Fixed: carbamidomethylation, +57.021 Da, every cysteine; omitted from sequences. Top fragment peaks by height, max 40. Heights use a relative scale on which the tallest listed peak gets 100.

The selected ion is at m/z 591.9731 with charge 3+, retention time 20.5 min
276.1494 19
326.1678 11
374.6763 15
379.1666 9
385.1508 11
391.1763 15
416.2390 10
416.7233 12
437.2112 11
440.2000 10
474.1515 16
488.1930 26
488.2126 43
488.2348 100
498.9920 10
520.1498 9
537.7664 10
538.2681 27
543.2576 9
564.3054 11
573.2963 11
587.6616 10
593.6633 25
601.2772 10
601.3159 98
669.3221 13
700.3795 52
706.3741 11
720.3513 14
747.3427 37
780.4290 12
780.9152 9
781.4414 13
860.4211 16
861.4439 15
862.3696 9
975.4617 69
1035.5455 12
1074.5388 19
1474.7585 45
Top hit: IYHEGFLDVVIPDEK
Confidence in the match: confident
Modified residues: none | Mass error: -0.6 ppm | Explained intensity: 51% | Protein: Chitin synthase regulator SKT5 (SKT5, P34226) | Organism: Saccharomyces cerevisiae | Observed mass: 1772.897 Da | Order not fixed by the main ion series: I1-E4, G5-F6, D13-K15
Ions assigned:
internal-IPD: 326.1678
y3: 391.1763
y4: 488.2348
b9^2+: 537.7664
b4: 543.2576
y5: 601.3159
y6: 700.3795
b6: 747.3427
y7-H2O: 781.4414
b7: 860.4211
b8: 975.4617
b9: 1074.5388

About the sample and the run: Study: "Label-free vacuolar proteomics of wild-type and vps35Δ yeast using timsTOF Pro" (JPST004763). Sample source (organism): Saccharomyces cerevisiae. The proteins had been digested by trypsin. Measured on timsTOF Pro.